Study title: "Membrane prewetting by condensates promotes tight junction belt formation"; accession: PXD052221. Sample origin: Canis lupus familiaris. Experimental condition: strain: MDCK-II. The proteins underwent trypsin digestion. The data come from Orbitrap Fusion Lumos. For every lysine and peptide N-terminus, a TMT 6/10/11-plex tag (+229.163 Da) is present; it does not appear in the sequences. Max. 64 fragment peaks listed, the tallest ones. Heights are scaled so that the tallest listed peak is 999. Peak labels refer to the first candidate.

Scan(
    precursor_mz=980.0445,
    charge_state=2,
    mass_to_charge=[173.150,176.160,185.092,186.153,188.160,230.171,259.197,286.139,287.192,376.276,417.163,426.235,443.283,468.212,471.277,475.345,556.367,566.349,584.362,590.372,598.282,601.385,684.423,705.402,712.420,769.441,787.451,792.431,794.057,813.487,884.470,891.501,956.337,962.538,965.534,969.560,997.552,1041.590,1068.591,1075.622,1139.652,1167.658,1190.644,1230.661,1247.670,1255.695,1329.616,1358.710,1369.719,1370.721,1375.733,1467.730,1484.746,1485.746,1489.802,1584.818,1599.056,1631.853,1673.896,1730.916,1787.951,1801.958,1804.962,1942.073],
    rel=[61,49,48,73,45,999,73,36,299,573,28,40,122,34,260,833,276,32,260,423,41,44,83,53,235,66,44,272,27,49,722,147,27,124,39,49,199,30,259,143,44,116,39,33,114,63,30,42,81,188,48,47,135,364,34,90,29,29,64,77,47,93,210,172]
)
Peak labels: 376.276 -> y1 +K, 475.345 -> y2 +V, 590.372 -> y3 +D, 705.402 -> y4 +D, 792.431 -> y5 +S, 891.501 -> y6 +V, 962.538 -> y7 +A, 1075.622 -> y8 +L, 1190.644 -> y9 +D, 1247.670 -> y10 +G, 1375.733 -> y11 +Q, 287.192 -> b1 +G, 471.277 -> b3 +PS, 584.362 -> b4 +L, 712.420 -> b5 +Q, 769.441 -> b6 +G, 884.470 -> b7 +D, 997.552 -> b8 +L, 1068.591 -> b9 +A, 1167.658 -> b10 +V, 1369.719 -> b12 +SD, 1484.746 -> b13 +D, 1358.710 -> y11-NH3, 566.349 -> b4-H2O, 1467.730 -> b13-NH3, 259.197 -> a1, 443.283 -> a3, 556.367 -> a4, 684.423 -> a5, 969.560 -> a8, 185.092 -> int PS, 286.139 -> int GDL, 417.163 -> int VSDD, 426.235 -> int PSLQ, 598.282 -> int PSLQGD, 230.171 -> cleaved tag
Putative peptide: GPSLQGDLAVSDDVK (0.99)
Modified residues: only the fixed ones | Formula: C79[13C]8H145N19[15N]2O29 | From protein: AHNAK nucleoprotein (AHNAK, A0A8C0MJ24) | Protein's organism: Canis lupus | Order taken from the database: P2-S3